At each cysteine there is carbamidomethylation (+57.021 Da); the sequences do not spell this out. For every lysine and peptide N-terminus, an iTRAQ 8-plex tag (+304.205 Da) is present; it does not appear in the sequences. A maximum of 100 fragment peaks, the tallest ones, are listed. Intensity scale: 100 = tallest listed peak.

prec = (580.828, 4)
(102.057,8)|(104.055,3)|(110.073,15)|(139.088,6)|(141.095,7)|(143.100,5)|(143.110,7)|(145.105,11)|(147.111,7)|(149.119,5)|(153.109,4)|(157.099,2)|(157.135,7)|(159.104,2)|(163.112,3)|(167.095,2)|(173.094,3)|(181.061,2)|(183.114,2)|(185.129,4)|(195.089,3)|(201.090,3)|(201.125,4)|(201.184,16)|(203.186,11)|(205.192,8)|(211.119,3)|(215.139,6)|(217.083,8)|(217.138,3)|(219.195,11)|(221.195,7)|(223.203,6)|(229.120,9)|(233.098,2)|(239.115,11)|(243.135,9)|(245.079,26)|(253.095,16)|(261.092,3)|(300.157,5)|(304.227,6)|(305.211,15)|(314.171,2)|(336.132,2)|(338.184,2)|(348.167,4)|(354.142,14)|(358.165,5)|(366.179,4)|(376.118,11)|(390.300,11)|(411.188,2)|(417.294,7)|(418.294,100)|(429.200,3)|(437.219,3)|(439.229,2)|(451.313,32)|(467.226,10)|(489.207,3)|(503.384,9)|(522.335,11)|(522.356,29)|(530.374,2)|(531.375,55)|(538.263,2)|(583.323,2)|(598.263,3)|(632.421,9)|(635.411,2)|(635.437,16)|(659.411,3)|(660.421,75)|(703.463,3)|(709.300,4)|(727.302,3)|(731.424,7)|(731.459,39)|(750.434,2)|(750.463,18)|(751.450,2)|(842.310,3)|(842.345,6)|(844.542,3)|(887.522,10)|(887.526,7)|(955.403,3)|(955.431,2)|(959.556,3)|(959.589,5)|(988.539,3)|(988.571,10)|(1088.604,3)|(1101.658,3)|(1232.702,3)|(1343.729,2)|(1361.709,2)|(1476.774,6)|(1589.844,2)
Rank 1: LLEALDEMLTHDIAK
Confidence: almost certain
PTMs: only the fixed ones | Molecular formula: C89[13C]14H174N24[15N]2O31S | Monoisotopic mass: 2319.2969 Da | Intensity explained: 62% | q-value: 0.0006 | Protein match: EH domain containing 2 (EHD2, A0ABI8ACV1) | Location: 378-392 | Neutral mass: 2319.283 Da
Assigned peaks: 418.294 b1, 660.421 b3, 531.375 b2, 731.459 b4, 451.313 y1, 522.356 y2, 750.463 y4, 635.437 y3, 305.211 cleaved tag, 110.073 H immonium, 354.142 internal THD, 390.300 a1, 239.115 internal TH, 376.118 internal DEM, 988.571 y6, 467.226 internal LTHD, 503.384 a2, 632.421 a3, 243.135 internal LE, 887.526 y5, 1476.774 y10, 215.139 internal LT, 300.157 internal ALD, 366.179 internal HDI, 185.129 internal AL, 261.092 internal EM, 1232.702 y8, 104.055 M immonium, 1088.604 b7, 959.556 b6, 211.119 internal TH-CO, 1101.658 y7, 703.463 a4, 844.542 b5, 336.132 internal THD-H2O, 1343.729 y9-H2O, 1589.844 y11, 314.171 internal LEA

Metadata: Organism: Felis catus. Sample details: time: 7 days post-infection. Peptides were generated by digestion with trypsin. Instrument for these spectra: TripleTOF 5600.